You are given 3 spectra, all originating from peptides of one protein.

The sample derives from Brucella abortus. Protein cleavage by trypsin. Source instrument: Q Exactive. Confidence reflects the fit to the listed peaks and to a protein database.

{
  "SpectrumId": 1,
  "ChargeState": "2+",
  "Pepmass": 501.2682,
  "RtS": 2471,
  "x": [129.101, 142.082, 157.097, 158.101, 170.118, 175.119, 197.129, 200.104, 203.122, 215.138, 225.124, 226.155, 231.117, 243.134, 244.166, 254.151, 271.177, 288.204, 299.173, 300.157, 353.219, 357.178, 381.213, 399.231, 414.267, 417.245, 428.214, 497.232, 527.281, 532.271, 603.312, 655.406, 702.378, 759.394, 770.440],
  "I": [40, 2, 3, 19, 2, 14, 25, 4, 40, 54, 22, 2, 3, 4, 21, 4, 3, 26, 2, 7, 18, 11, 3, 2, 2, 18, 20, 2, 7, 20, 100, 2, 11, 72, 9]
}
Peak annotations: 603.312 is y5, 759.394 is y7, 215.138 is a2, 129.101 is int GV-CO, 288.204 is y2, 225.124 is b2-H2O, 532.271 is y4, 417.245 is y3, 175.119 is y1, 702.378 is y6, 300.157 is b3, 243.134 is b2, 157.097 is int GV, 271.177 is y2-NH3, 381.213 is b4-H2O, 399.231 is b4
Ranking:
#1 ELGVADELR - 99%

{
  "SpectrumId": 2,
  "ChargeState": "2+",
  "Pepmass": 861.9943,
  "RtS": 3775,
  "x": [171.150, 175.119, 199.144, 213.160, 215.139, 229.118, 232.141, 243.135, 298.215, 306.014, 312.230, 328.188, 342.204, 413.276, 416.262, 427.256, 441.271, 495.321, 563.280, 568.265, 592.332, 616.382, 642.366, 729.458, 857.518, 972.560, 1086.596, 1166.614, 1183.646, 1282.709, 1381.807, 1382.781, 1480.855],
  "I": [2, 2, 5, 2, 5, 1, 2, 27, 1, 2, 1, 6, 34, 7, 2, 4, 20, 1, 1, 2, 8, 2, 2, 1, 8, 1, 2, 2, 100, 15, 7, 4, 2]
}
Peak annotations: 1183.646 is y11, 342.204 is b3, 243.135 is b2, 441.271 is b4, 1282.709 is y12, 592.332 is y11 2+, 857.518 is y8, 413.276 is a4, 328.188 is int EVV, 215.139 is a2, 199.144 is int VV, 427.256 is int EVVV, 171.150 is int VV-CO, 1480.855 is y14, 1166.614 is y11-NH3, 232.141 is y2, 616.382 is y6, 1086.596 is y10, 416.262 is y4, 175.119 is y1, 298.215 is int VVV, 972.560 is y9, 729.458 is y7, 229.118 is int EV
Ranking:
#1 IEVVVPNDQLSLAIGR - 99%

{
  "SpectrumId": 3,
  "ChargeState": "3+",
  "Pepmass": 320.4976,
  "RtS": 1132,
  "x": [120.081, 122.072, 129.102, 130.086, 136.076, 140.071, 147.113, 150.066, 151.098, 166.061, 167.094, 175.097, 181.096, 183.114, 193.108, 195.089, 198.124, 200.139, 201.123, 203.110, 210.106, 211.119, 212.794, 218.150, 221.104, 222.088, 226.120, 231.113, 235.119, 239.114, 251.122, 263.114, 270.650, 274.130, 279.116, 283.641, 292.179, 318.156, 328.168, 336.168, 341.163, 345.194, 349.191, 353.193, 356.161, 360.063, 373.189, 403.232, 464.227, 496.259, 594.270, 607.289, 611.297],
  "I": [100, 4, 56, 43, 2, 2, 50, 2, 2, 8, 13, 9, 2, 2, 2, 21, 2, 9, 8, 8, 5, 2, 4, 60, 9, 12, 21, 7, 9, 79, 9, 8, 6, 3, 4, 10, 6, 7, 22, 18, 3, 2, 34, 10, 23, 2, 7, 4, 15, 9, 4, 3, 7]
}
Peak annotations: 120.081 is Imm-F, 239.114 is b2, 218.150 is y2, 129.102 is y1-H2O, 147.113 is y1, 130.086 is y1-NH3, 349.191 is y3, 226.120 is int PQ, 336.168 is b3, 464.227 is b4, 175.097 is y3 2+, 496.259 is y4, 235.119 is int HP, 200.139 is y2-H2O, 251.122 is int FM-CO, 221.104 is b2-H2O, 201.123 is y2-NH3, 318.156 is b3-H2O, 611.297 is b5, 373.189 is int PQF, 279.116 is int FM, 594.270 is b5-NH3, 607.289 is y5-NH3, 211.119 is a2, 198.124 is int PQ-CO
Ranking:
#1 THPQFMAK - 99%

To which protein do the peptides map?
Transcription termination/antitermination protein NusA (nusA, Q57AA2).

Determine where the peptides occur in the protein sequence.
THPQFMAK (204-211), IEVVVPNDQLSLAIGR (309-324), ELGVADELR (431-439).

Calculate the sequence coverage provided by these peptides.
Sequence coverage is 6% (33 of 537 residues).